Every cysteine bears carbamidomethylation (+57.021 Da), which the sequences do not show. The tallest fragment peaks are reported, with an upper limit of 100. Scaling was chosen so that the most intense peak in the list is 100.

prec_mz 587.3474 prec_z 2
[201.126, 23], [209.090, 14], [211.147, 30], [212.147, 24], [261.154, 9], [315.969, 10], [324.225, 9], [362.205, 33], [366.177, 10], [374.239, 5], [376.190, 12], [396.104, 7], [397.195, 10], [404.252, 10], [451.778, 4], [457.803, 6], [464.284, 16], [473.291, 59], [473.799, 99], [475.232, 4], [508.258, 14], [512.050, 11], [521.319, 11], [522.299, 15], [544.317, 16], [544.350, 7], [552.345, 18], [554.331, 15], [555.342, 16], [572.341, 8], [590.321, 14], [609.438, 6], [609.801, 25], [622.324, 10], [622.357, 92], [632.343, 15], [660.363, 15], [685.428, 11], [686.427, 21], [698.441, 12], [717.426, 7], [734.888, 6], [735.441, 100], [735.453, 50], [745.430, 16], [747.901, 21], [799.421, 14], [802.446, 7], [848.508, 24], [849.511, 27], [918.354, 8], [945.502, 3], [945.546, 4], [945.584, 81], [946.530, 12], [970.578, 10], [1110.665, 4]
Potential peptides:
#1 DIPIITFINK, probability 0.99
Modifications: none; Theoretical neutral mass: 1172.6805 Da; Error: -0.2 ppm; Intensity explained: 44%; Cleavages seen: 6 of 9; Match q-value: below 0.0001; Taxon: Caulobacter vibrioides
Fragment annotation:
735.44 → y6
622.36 → y5
945.58 → y8
473.29 → y8++
362.21 → internal ITF
848.51 → y7
201.13 → a2
552.35 → b5
464.28 → y8-H2O++
521.32 → y9-NH3++
685.43 → internal PIITFI
261.15 → y2
572.34 → internal PIITF
717.43 → y6-H2O
374.24 → y3

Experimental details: The origin of the sample is Caulobacter vibrioides NA1000. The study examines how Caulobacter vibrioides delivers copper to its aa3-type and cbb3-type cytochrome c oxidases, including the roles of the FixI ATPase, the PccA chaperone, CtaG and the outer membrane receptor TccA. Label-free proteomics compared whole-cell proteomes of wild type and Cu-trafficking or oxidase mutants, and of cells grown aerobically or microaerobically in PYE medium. Washed cell pellets lysed by pressure disruption with 0.01% SDS; FASP with DTT/iodoacetamide and overnight trypsin digestion; nanoElute C18 25 cm nano-LC coupled to timsTOF Pro, DDA-PASEF, Mascot search. The sample: strain: NA1000; material: whole cells. Protease: trypsin. MS/MS acquired on timsTOF Pro.